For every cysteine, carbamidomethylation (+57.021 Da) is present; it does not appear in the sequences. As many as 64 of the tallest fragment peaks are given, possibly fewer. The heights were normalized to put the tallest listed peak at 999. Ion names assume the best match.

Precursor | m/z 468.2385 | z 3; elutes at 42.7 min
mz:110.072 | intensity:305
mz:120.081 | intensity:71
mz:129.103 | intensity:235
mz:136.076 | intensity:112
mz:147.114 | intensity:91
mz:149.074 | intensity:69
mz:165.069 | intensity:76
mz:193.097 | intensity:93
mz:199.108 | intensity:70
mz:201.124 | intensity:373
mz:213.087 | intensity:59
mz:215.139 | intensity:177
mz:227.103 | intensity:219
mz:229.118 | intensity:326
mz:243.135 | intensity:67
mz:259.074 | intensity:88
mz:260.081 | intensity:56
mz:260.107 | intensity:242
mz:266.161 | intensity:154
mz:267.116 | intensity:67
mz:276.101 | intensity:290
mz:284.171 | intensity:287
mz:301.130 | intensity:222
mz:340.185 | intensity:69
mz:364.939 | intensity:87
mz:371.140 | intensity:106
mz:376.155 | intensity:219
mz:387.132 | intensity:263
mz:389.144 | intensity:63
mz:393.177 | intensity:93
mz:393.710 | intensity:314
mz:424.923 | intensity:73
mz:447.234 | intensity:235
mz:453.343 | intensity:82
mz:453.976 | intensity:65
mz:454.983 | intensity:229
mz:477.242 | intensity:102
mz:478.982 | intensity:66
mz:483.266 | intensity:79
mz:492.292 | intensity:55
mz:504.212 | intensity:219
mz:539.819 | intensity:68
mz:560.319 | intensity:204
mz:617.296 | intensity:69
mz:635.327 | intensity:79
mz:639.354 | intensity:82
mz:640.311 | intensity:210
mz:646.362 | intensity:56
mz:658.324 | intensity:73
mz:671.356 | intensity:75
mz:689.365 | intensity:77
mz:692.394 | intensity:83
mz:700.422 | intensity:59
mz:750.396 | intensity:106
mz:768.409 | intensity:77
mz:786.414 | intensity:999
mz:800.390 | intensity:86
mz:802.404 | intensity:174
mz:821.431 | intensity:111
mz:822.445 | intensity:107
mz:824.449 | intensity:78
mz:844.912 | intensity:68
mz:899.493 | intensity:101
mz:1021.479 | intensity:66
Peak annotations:
immonium H	110.072
y1-H2O	129.103
immonium Y	136.076
y1	147.114
PE-CO internal	199.108
a2	201.124
EL-CO internal	215.139
PE internal	227.103
b2	229.118
EL internal	243.135
y2-H2O	266.161
M[Oxidation]Q internal	276.101
y2	284.171
YH internal	301.130
LPE internal	340.185
b3	376.155
y6++	393.710
y3	447.234
b4	504.212
y4	560.319
b5	617.296
PELYH internal	640.311
y5-H2O	671.356
y5	689.365
y6-H2O	768.409
y6	786.414
y7	899.493
Best match: VEM[Oxidation]QLPELYHK, 0.99
Modified residues: oxidation on M3
Taxon: Homo sapiens
Order taken from the database: V1-E2

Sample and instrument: Species: Homo sapiens. Proteolysis: trypsin. Fragment ions were generated by HCD.